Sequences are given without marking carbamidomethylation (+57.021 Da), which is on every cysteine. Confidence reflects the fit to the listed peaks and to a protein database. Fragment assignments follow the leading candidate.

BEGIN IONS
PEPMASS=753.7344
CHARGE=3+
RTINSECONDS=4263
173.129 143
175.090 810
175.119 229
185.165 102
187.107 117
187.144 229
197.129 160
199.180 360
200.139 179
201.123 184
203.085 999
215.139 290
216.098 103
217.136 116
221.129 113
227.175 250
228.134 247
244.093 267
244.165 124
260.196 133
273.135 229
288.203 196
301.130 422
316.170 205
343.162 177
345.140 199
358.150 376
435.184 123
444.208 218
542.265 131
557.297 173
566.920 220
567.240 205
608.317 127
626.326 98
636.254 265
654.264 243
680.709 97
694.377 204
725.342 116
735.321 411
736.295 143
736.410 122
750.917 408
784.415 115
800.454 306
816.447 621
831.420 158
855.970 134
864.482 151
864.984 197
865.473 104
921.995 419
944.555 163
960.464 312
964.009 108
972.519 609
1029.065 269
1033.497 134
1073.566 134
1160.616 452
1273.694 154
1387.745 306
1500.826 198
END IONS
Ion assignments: 173.129 -> int(IS-CO), 175.090 -> a2, 187.144 -> int(LT-CO), 197.129 -> int(LT-H2O), 200.139 -> int(QV-CO), 201.123 -> int(IS), 203.085 -> b2, 215.139 -> int(LT), 216.098 -> int(DQ-CO), 228.134 -> int(QV), 244.093 -> int(DQ), 260.196 -> y2, 316.170 -> b3, 343.162 -> int(DQV), 345.140 -> int(TDQ), 444.208 -> int(TDQV), 694.377 -> y12(2+), 750.917 -> y13(2+), 800.454 -> y14(2+), 816.447 -> y7, 855.970 -> y15-NH3(2+), 864.482 -> y15(2+), 864.984 -> y15(2+) isotope, 921.995 -> y16(2+), 964.009 -> y17-NH3(2+), 972.519 -> y17(2+), 1029.065 -> y18(2+), 1160.616 -> y10, 1273.694 -> y11, 1387.745 -> y12, 1500.826 -> y13
Best candidate: AMLTDQVINISEKPTTEQLK, 99%
Modified residues: none
Formula: C97H167N25O34S
Theoretical neutral mass: 2258.1828 Da
Precursor error: -0.6 ppm
Taxon: Giardia intestinalis
Precursor neutral mass: 2258.181 Da
Termini: one end was not made by the enzyme
Residues the ladder does not order: A1-M2, S11-K13, P14-Q18, L19-K20

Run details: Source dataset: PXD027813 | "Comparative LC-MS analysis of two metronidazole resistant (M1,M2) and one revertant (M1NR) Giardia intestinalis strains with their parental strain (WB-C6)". Sample organism: Giardia lamblia ATCC 50803. Recorded for this sample: material: trophozoite cells; medium: TYI-S-33; strain: WB-C6; genotype: parental, metronidazole sensitive. Protein digestion was performed with trypsin. The peptide ions were fragmented by HCD; the mass spectrometer was Q Exactive Plus.